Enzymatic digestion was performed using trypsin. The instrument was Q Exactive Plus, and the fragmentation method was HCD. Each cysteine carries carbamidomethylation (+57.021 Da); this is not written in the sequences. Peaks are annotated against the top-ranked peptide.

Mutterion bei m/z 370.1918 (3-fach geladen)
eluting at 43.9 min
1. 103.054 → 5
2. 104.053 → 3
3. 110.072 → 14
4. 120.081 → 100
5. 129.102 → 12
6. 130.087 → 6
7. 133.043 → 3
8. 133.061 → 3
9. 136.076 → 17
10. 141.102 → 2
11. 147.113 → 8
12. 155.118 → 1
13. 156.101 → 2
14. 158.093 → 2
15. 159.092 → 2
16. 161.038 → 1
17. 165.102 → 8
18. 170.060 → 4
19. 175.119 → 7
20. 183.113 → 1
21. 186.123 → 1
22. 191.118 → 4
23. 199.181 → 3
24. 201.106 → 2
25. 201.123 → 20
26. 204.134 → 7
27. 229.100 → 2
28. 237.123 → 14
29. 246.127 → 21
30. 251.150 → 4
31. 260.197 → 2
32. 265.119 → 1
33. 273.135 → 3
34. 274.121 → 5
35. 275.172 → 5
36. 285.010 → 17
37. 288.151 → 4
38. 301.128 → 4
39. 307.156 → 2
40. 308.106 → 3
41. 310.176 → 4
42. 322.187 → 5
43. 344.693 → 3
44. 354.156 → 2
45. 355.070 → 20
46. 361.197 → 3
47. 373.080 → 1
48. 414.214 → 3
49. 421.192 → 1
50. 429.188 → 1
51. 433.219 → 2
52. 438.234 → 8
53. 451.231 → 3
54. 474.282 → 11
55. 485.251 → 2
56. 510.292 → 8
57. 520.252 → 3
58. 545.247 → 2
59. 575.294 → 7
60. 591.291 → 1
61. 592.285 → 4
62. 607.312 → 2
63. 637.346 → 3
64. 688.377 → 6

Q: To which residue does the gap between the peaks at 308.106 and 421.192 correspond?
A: Gap of 113.086 observed, consistent with residue mass 113.084 for leucine or isoleucine (L/I).

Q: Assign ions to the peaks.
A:
110.072,immonium H
120.081,immonium F
129.102,y1-H2O
130.087,y1-NH3
133.043,immonium C(cam)
136.076,immonium Y
147.113,y1
186.123,y2-H2O
204.134,y2
246.127,CI-CO internal
251.150,IH internal
273.135,HY-CO internal
274.121,CI internal
275.172,y3
288.151,y5++
301.128,HY internal
308.106,b2
344.693,y6++
414.214,IHY internal
421.192,b3
429.188,HYAG internal
438.234,y4
485.251,IHYA internal
575.294,y5
688.377,y6

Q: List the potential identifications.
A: FCIIHYAGK (prob. 0.99)

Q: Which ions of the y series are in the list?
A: y1, y2, y3, y4, y5 and y6.

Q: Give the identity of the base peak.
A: m/z 120.081 is identified as immonium F, representing the immonium ion of phenylalanine.

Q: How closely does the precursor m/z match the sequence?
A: m/z calculated: 370.1918. Resulting error: 0.0 ppm.

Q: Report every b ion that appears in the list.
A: b2 and b3.